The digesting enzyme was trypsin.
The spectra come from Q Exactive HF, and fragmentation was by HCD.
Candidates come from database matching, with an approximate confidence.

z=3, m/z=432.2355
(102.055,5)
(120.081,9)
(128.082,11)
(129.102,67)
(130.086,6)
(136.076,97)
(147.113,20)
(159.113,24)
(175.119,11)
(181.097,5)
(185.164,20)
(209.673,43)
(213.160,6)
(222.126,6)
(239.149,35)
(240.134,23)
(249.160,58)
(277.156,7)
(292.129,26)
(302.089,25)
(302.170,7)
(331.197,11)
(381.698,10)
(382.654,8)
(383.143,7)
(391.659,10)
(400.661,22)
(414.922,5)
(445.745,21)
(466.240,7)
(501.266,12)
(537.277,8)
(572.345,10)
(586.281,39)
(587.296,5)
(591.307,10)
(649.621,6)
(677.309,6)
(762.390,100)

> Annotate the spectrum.
175.119 [y1 +R] | 466.240 [y4 +SGF] | 537.277 [y5 +A] | 762.390 [y7 +PQ] | 381.698 [y7^2] | 445.745 [y8^2 +K] | 591.307 [y10^2 +YQ] | 277.156 [b2 +IY] | 501.266 [y9-NH3^2] | 249.160 [a2] | 292.129 [internal YQ] | 120.081 [F immonium] | 136.076 [Y immonium]

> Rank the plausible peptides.
1. IYQKPQASGFR (prob. 99%)